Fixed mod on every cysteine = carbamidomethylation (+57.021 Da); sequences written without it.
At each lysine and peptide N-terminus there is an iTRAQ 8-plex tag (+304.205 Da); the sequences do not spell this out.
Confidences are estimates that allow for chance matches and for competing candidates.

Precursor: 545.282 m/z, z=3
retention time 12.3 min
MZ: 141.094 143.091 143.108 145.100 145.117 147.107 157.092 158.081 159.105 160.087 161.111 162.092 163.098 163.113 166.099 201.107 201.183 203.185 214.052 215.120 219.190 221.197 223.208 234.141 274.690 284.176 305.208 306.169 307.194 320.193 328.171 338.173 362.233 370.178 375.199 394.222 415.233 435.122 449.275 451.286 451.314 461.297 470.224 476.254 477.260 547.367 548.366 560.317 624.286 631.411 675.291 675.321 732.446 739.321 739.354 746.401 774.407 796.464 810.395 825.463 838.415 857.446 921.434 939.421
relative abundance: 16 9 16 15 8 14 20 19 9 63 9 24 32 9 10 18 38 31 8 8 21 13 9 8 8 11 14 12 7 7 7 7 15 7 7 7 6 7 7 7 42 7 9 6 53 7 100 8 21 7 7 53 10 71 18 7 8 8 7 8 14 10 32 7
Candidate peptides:
* GDM[+15.9949]DVTM[+15.9949]PK (99%)
Mods: oxidation on M3 and oxidation on M7
Calculated mass: 1632.8313 Da
Share of listed intensity explained: 39%
Bond coverage: 8 of 8
Source protein: AHNAK nucleoprotein (Ahnak, E9Q616)
Taxon: Mus musculus
Measured neutral mass: 1632.824 Da
Order not fixed by the main ion series: none
Fragment ions: y2+ 548.366, b4+ 739.321, b2+ 477.260, b4-CH4SO+ 675.321, y1+ 451.314, b6-H2O+ 921.434, b3+ 624.286, b1+ 362.233, y2++ 274.690, y4+ 796.464, b6+ 939.421, a2+ 449.275

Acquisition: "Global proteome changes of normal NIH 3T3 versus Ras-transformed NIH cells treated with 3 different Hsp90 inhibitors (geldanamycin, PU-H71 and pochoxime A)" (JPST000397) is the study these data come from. Organism: Mus musculus. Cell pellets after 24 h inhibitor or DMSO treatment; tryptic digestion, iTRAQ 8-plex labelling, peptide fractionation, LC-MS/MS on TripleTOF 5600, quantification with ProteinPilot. Sample details: material: cultured fibroblast cells; time: 24 h treatment; medium: DMEM with 10% fetal bovine serum; mixed in run: normal NIH-3T3 and Ras-transformed NIH-3T3 cells treated with vehicle (DMSO), geldanamycin, PU-H71 or pochoxime A. The proteins underwent trypsin digestion. The data come from TripleTOF 5600.